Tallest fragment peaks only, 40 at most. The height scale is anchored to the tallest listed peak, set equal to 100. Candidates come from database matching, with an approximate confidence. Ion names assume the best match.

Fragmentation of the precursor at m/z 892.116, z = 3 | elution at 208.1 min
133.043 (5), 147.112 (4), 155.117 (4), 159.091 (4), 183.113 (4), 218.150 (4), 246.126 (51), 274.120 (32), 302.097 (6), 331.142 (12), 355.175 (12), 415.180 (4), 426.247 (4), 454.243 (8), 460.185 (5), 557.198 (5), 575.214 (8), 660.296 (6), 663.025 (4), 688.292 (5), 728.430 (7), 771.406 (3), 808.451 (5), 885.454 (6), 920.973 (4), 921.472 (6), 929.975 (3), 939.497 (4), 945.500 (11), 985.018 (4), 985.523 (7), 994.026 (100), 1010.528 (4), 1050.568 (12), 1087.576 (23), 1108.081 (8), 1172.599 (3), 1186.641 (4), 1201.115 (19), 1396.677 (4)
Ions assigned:
ion	m/z
a1	133.043
y1	147.112
y2	218.150
a2	246.126
b2	274.120
internal GED	302.097
b3	331.142
internal LGED	415.180
b4	460.185
b5-H2O	557.198
b5	575.214
a6	660.296
b6	688.292
y17++	945.500
y18-H2O++	985.018
y18-H2O++ isotope	985.523
y18++	994.026
y19++	1050.568
y20++	1108.081
y21++	1172.599
y22++	1201.115
Best hit: C(cam)LGEDLPPTTELEEGLRNGVYLAK
Confidence in the match: highly likely
Modifications: carbamidomethylation on C1
Molecular formula: C116H188N30O40S
Theoretical neutral mass: 2673.3320 Da
Bond coverage: 8 of 23
Protein's organism: Homo sapiens
Measured neutral mass: 2673.326 Da
Order not shown by the fragments: C1-L2, P8-L22

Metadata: Sample: Homo sapiens. Conditions of this sample: material: colorectal tissue, microdissected cells (FFPE); clinical group: normal mucosa. Acquired with HCD fragmentation.